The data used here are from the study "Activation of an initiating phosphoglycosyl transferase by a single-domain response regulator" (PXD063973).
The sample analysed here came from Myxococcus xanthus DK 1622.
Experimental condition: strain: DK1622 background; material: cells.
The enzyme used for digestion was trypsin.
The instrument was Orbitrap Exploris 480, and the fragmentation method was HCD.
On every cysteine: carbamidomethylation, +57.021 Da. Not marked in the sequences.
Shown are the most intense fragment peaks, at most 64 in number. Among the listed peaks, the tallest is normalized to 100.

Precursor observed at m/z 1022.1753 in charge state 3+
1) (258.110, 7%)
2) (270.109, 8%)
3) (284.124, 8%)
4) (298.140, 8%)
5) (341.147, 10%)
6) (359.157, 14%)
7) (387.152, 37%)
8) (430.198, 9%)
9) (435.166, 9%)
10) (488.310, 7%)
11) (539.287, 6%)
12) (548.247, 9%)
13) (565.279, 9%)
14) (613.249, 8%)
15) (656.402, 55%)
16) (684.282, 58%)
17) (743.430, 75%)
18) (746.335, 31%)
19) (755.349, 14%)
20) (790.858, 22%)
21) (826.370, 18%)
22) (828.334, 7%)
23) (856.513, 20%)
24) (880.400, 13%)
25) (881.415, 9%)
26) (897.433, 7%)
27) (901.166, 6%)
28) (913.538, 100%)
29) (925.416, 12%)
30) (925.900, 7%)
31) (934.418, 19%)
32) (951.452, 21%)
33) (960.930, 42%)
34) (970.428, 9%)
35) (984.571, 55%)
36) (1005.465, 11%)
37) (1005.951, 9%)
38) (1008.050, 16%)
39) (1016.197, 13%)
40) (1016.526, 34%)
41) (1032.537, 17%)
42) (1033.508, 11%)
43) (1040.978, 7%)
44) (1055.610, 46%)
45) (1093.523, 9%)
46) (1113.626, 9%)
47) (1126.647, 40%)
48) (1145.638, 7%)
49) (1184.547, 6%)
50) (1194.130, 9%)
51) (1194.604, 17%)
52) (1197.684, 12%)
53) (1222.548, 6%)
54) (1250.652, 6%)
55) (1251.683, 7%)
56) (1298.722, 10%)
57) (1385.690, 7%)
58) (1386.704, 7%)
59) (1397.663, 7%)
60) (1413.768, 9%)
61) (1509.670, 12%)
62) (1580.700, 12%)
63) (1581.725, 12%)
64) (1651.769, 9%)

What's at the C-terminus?
Residue: lysine (K).

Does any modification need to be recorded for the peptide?
No reportable modification.

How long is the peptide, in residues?
Number of residues: 33.

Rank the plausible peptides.
AEGEPEAPVAAAEDTAAADTAAAAGLSPADLLK (fairly confident, 90%)

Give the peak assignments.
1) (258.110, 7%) b(3)
2) (270.109, 8%) unknown
3) (284.124, 8%) internal GEP
4) (298.140, 8%) internal PEA
5) (341.147, 10%) unknown
6) (359.157, 14%) a(4)
7) (387.152, 37%) b(4)
8) (430.198, 9%) unknown
9) (435.166, 9%) unknown
10) (488.310, 7%) y(4)
11) (539.287, 6%) internal PVAAAE
12) (548.247, 9%) unknown
13) (565.279, 9%) unknown
14) (613.249, 8%) b(6)
15) (656.402, 55%) y(6)
16) (684.282, 58%) b(7)
17) (743.430, 75%) y(7)
18) (746.335, 31%) unknown
19) (755.349, 14%) unknown
20) (790.858, 22%) unknown
21) (826.370, 18%) unknown
22) (828.334, 7%) unknown
23) (856.513, 20%) y(8)
24) (880.400, 13%) b(9)
25) (881.415, 9%) unknown
26) (897.433, 7%) unknown
27) (901.166, 6%) unknown
28) (913.538, 100%) y(9)
29) (925.416, 12%) unknown
30) (925.900, 7%) unknown
31) (934.418, 19%) unknown
32) (951.452, 21%) b(10)
33) (960.930, 42%) unknown
34) (970.428, 9%) unknown
35) (984.571, 55%) y(10)
36) (1005.465, 11%) unknown
37) (1005.951, 9%) unknown
38) (1008.050, 16%) unknown
39) (1016.197, 13%) unknown
40) (1016.526, 34%) unknown
41) (1032.537, 17%) unknown
42) (1033.508, 11%) unknown
43) (1040.978, 7%) unknown
44) (1055.610, 46%) y(11)
45) (1093.523, 9%) b(12)
46) (1113.626, 9%) unknown
47) (1126.647, 40%) y(12)
48) (1145.638, 7%) unknown
49) (1184.547, 6%) unknown
50) (1194.130, 9%) unknown
51) (1194.604, 17%) unknown
52) (1197.684, 12%) y(13)
53) (1222.548, 6%) b(13)
54) (1250.652, 6%) unknown
55) (1251.683, 7%) unknown
56) (1298.722, 10%) y(14)
57) (1385.690, 7%) unknown
58) (1386.704, 7%) unknown
59) (1397.663, 7%) unknown
60) (1413.768, 9%) y(15)
61) (1509.670, 12%) b(16)
62) (1580.700, 12%) b(17)
63) (1581.725, 12%) unknown
64) (1651.769, 9%) b(18)

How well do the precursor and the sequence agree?
By calculation the m/z is 1022.1701, which means an error of +5.1 ppm.

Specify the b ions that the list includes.
b3, b4, b6, b7, b9, b10, b12, b13, b16, b17 and b18.